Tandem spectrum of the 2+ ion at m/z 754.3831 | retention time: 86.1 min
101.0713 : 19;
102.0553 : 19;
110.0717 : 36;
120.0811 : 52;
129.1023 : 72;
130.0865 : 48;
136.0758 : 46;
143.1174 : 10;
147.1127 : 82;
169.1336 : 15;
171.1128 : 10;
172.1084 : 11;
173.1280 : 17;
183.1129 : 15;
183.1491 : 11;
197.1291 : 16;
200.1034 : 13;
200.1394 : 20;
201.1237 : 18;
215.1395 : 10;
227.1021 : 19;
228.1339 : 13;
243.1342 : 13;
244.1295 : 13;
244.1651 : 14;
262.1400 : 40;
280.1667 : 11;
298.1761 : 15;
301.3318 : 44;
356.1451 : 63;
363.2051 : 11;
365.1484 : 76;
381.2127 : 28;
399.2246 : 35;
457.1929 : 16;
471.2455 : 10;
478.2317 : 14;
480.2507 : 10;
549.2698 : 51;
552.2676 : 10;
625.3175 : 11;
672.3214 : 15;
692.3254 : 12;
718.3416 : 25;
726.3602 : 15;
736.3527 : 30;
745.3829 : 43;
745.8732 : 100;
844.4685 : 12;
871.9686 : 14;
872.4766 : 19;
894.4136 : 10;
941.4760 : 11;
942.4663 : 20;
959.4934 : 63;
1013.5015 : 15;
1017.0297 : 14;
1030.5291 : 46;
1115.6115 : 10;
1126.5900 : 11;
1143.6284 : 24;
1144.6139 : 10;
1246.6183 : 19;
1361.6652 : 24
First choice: QAFERLVDAICDK (99%)
Chemical formula: C65H106N18O21S | Calculated monoisotopic mass: 1506.7501 Da | Matched intensity: 58% | Bonds covered: 7 of 12 | Source protein: Ras-related protein Rab-3B (Rab3b, Q9CZT8) | Residues: 174-186 | Taxon: Mus musculus
Fragment assignments: 101.07 = a1, 102.06 = imm. E, 120.08 = imm. F, 129.10 = y1-H2O, 130.09 = y1-NH3, 147.11 = y1, 172.11 = a2, 200.10 = b2, 244.13 = y2-H2O, 262.14 = y2, 365.15 = y3, 399.22 = int(LVDA), 471.25 = b8-H2O 2+, 478.23 = y4, 480.25 = b8 2+, 549.27 = y5, 672.32 = b12-H2O 2+, 745.38 = precursor-H2O 2+, 745.87 = precursor-NH3 2+, 844.47 = b7, 941.48 = b8-H2O, 942.47 = b8-NH3, 959.49 = b8, 1013.50 = b9-NH3, 1030.53 = b9, 1126.59 = b10-NH3, 1246.62 = b11, 1361.67 = b12

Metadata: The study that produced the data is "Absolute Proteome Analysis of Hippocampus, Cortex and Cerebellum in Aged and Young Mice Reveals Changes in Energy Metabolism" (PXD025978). The biological source of the sample is Mus musculus. Sample details: strain: C57BL/10J; extract: SDS lysate, MED FASP LysC and trypsin digest. Digested with trypsin. Instrument: Q Exactive HF (fragmentation by HCD).